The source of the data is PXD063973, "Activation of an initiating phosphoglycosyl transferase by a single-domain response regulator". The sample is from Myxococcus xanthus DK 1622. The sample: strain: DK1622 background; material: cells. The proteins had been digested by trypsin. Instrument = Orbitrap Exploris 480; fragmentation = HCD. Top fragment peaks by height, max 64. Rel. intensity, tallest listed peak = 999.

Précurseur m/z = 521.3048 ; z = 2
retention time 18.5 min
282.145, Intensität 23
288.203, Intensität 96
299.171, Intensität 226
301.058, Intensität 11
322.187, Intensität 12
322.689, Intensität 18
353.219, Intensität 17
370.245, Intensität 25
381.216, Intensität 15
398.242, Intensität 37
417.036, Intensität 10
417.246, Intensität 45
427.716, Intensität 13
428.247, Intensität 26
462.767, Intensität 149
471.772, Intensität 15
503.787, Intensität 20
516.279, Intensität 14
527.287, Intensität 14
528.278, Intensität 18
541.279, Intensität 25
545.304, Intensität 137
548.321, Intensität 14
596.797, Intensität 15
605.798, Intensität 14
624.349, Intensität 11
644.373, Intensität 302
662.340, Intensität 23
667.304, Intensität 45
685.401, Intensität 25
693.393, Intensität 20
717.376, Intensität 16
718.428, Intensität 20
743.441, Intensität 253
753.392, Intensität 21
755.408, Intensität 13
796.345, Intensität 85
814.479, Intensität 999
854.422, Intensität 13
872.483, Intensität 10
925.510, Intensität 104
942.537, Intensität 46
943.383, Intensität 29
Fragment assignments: 282.145 -> b3-NH3, 288.203 -> y2, 299.171 -> b3, 322.689 -> y5^2, 370.245 -> a4, 381.216 -> b4-NH3, 398.242 -> b4, 417.246 -> y3, 462.767 -> y8-H2O^2, 471.772 -> y8^2, 528.278 -> y4-NH3, 545.304 -> y4, 644.373 -> y5, 743.441 -> y6, 814.479 -> y7, 925.510 -> y8-NH3, 942.537 -> y8
What it could be:
- VQAVVQELR, probability 99%
PTMs: none
Chemical formula: C45H80N14O14
Monoisotopic mass: 1040.5978 Da
Precursor mass error: -2.7 ppm
Matched intensity: 82%
Cleavages seen: 7 of 8
Source protein: Transcription termination/antitermination protein NusA (nusA, Q1DAM8)
Position in protein: 293-301
Protein's organism: Myxococcus xanthus
Measured neutral mass: 1040.595 Da
Order not shown by the fragments: L8-R9